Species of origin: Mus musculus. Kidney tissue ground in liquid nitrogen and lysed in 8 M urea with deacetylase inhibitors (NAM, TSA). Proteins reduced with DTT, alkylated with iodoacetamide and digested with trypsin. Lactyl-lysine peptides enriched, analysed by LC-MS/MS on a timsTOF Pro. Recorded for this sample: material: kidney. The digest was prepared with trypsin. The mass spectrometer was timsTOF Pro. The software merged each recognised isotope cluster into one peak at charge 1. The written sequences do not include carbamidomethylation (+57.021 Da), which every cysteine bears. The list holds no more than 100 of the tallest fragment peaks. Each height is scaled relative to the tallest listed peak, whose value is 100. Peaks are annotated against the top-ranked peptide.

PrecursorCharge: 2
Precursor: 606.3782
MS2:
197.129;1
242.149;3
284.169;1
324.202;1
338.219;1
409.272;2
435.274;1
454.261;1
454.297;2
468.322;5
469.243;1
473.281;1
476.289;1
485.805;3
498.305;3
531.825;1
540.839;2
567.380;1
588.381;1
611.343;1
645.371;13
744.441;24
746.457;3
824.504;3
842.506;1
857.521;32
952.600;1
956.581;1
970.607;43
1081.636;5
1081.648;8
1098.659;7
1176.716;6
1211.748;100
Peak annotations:
242.149,b2
284.169,y2
454.297,internal QLLV
468.322,b4
485.805,y7(2+)
498.305,y3
567.380,b5
645.371,y4
744.441,y5
857.521,y6
970.607,y7
1081.636,y8-NH3
1098.659,y8
1211.748,precursor
Peptide: IQLLVFK[hydroxyisobutyryl]HK [probable]
Modified residues: hydroxyisobutyrylation on K7
Molecular formula: C59H98N14O13
Theoretical neutral mass: 1210.7438 Da
Error: -1.6 ppm
Intensity explained: 86%
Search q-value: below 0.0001
Protein's organism: Mus musculus
Precursor neutral mass: 1210.742 Da
Residues whose order the peaks leave open: H8-K9